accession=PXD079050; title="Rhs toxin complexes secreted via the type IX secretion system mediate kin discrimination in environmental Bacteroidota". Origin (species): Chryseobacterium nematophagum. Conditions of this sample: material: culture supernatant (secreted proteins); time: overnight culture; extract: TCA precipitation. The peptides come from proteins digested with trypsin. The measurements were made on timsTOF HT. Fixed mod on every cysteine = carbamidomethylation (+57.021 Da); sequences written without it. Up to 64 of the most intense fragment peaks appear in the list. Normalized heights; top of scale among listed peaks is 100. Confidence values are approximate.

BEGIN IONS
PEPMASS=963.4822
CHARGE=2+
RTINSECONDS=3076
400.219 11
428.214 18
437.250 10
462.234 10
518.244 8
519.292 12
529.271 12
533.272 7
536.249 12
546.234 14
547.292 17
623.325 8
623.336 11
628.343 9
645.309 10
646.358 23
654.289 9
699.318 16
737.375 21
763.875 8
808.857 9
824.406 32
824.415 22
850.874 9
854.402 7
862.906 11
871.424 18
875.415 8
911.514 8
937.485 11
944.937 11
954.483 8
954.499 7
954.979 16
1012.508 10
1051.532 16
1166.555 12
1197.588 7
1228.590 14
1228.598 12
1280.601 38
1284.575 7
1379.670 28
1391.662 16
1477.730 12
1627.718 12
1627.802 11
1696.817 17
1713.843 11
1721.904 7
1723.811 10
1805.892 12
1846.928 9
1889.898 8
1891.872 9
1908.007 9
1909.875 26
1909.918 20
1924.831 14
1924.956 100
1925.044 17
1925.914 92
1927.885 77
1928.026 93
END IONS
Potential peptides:
1. AINTFVNDNLSNWYVR | 99%
Chemical formula: C87H128N24O26
Monoisotopic mass: 1924.9432 Da
Mass error: +3.5 ppm
Intensity explained: 31%
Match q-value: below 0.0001
Taxon: Chryseobacterium nematophagum
Neutral mass: 1924.950 Da
Order taken from the database: A1-I2, Y14-R16
Identified fragments:
400.219 → b4
437.250 → y3
462.234 → internal NTFV
519.292 → a5
529.271 → b5-H2O
547.292 → b5
623.325 → y4
628.343 → b6-H2O
646.358 → b6
737.375 → y5
763.875 → y12²⁺
824.406 → y6
862.906 → y14-NH3²⁺
871.424 → y14²⁺
875.415 → b8
937.485 → y7
954.483 → parent-H2O²⁺
954.979 → parent-NH3²⁺
1051.532 → y8
1166.555 → y9
1280.601 → y10
1379.670 → y11
1627.802 → y13
1723.811 → y14-H2O